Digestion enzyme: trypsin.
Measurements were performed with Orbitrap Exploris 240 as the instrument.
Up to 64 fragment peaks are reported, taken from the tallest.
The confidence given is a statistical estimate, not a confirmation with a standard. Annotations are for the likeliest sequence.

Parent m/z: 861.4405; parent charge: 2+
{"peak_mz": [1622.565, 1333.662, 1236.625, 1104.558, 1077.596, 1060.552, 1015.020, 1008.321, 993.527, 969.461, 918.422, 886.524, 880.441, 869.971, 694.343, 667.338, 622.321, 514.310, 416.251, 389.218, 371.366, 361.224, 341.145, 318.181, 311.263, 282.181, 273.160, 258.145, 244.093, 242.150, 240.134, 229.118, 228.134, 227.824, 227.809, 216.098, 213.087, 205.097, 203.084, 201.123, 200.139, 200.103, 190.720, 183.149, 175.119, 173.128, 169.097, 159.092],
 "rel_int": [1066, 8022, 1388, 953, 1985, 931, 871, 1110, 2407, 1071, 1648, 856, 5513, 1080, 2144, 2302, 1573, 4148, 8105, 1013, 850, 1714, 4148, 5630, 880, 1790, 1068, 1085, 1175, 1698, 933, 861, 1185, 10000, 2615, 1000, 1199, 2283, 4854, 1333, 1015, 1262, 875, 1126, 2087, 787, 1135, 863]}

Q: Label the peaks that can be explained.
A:
205.10: b2
242.15: int. GLA
282.18: int. LAP
318.18: b3
341.15: int. PDQ
361.22: a4
389.22: b4
416.25: y4
667.34: y12^2
694.34: y6
880.44: y8
993.53: y9
1104.56: y10-NH3
1333.66: y12

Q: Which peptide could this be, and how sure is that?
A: FGLAPDQISVYDPATK (99%)

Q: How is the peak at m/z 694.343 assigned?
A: The ion observed at m/z 694.343 is y6. It represents the last 6 residues (YDPATK), charge 1+.

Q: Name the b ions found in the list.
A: b2, b3 and b4.

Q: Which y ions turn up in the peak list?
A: y4, y6, y8, y9 and y12.